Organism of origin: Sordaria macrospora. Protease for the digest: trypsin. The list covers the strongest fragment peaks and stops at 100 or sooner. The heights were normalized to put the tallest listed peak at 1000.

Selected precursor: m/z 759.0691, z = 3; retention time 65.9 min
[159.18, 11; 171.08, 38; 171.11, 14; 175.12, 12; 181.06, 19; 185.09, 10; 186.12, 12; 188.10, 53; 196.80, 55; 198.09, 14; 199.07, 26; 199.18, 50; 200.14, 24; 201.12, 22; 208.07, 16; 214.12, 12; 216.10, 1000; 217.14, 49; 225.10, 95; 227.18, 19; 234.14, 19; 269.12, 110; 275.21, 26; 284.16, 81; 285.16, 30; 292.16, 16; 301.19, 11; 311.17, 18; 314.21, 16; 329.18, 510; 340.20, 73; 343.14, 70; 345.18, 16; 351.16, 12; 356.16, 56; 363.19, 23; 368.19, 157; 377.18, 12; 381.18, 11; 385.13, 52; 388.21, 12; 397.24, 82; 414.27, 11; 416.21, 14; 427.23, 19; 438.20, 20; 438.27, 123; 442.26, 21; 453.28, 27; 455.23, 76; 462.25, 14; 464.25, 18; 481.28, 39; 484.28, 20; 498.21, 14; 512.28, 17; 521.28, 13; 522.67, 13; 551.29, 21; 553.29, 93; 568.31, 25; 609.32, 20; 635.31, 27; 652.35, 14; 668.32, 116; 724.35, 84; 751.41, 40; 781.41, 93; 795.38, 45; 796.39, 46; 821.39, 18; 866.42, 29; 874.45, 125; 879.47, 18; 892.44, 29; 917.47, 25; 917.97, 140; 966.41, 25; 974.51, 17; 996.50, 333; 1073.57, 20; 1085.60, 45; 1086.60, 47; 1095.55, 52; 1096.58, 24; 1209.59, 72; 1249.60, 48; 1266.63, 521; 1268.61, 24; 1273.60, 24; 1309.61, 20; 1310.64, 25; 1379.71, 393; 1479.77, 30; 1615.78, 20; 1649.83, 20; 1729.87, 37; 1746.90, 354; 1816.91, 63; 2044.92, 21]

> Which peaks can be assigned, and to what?
275.21,y2 +KK
438.27,y3 +Y
553.29,y4 +D
668.32,y5 +D
781.41,y6 +I
996.50,y8 +SQ
1209.59,y10 +NV
1266.63,y11 +G
1379.71,y12 +L
1649.83,y15 +GNV
1746.90,y16 +P
917.47,y17++ +S
216.10,b2 +TN
329.18,b3 +L
442.26,b4 +L
892.44,y7-NH3
1249.60,y11-NH3
1729.87,y16-NH3
1816.91,y17-NH3
198.09,b2-H2O
199.07,b2-NH3
311.17,b3-H2O
609.32,b6-NH3
188.10,a2
301.19,a3
414.27,a4
171.11,int(LG)
185.09,int(SP)
186.12,int(NV-CO)
199.18,int(LL-CO)
201.12,int(LS)
214.12,int(NV)
227.18,int(LL)
269.12,int(PGN)
285.16,int(LGN)
292.16,int(YK)
314.21,int(LLS)
356.16,int(SPGN)
368.19,int(PGNV)
481.28,int(PGNVL)

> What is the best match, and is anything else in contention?
TNLLSPGNVLGNVSQIDDYKK
ID confidence: near certain, 99%
Could also be: nothing close

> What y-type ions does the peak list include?
y2, y3, y4, y5, y6, y8, y10, y11, y12, y15, y16 and y17.

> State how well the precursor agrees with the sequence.
Error 0.0 ppm vs. calculated m/z 759.0691.

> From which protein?
NAD(P)-binding protein (SMACR_08709, A0A8S8ZPM6), residues 196 to 216.

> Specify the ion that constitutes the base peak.
The peak at m/z 216.10 comes from b2, that is, the first 2 residues (TN), charge 1+.